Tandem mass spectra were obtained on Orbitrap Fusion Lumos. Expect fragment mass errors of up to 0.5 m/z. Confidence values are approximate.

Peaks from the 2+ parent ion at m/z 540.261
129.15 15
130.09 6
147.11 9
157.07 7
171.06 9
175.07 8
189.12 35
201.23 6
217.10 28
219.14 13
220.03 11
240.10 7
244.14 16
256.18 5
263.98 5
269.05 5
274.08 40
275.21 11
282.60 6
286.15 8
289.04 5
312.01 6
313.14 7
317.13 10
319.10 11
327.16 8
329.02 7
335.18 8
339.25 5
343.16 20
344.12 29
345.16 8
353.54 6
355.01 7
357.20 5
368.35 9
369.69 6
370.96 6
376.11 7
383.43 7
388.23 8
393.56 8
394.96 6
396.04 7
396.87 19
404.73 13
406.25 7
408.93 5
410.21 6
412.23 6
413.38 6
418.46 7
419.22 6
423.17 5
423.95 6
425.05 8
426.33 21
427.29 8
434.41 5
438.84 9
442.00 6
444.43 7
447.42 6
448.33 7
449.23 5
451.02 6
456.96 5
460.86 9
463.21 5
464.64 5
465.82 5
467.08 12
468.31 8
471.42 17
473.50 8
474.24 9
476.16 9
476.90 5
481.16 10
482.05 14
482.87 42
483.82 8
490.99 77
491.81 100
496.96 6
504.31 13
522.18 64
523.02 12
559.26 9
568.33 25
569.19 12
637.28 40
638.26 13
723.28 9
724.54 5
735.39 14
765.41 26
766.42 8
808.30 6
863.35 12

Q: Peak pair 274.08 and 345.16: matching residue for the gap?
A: The separation is 71.08, consistent with alanine (A) at residue mass 71.04.

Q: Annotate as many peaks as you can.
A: 147.11 [y1] | 189.12 [a2] | 217.10 [b2] | 256.18 [b3-H2O] | 274.08 [b3] | 275.21 [y2] | 317.13 [a4] | 327.16 [b4-H2O] | 345.16 [b4] | 357.20 [y3-NH3] | 368.35 [y6++] | 471.42 [y4] | 490.99 [precursor-H3PO4++] | 637.28 [y6-H3PO4] | 735.39 [y6] | 765.41 [y8-H3PO4] | 766.42 [y8-H3PO4 M+1] | 863.35 [y8]

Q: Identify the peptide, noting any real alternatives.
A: SEGAPS(+79.97)PVKK
Match probability: 0.99

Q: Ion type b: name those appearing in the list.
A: b2, b3 and b4.

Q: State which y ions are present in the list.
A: y1, y2, y4, y6 and y8.

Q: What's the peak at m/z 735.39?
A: The ion at m/z 735.39 is y6, corresponding to the last 6 residues (PSPVKK), charge 1+.